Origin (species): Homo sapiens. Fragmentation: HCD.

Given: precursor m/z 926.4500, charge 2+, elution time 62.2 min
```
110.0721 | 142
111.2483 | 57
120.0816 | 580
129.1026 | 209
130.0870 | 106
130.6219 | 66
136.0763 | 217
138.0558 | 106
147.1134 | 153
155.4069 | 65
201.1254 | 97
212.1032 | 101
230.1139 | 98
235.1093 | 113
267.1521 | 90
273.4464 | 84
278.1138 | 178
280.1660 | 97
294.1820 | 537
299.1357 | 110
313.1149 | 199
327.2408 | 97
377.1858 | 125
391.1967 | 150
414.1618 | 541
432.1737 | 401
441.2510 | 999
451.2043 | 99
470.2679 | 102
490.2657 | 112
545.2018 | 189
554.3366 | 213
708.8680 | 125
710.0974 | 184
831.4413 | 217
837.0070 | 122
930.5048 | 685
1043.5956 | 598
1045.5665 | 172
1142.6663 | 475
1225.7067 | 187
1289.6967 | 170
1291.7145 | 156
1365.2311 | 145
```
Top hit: DSQTMM(+15.99)VLVNYIFFK, 90%
Explained intensity: 77%; Taxon: Homo sapiens
Labelled peaks:
441.2510: y3
930.5048: y7
1043.5956: y8
120.0816: immonium F
414.1618: b4-H2O
294.1820: y2
1142.6663: y9
432.1737: b4
831.4413: y6
136.0763: immonium Y
554.3366: y4
129.1026: y1-H2O
313.1149: b3-H2O
545.2018: b5-H2O
1225.7067: y10-CH4SO
278.1138: int NY
1289.6967: y10
147.1134: y1
391.1967: int NYI
377.1858: int VNY
490.2657: int LVNY
130.0870: y1-NH3
212.1032: int QT-H2O
230.1139: int QT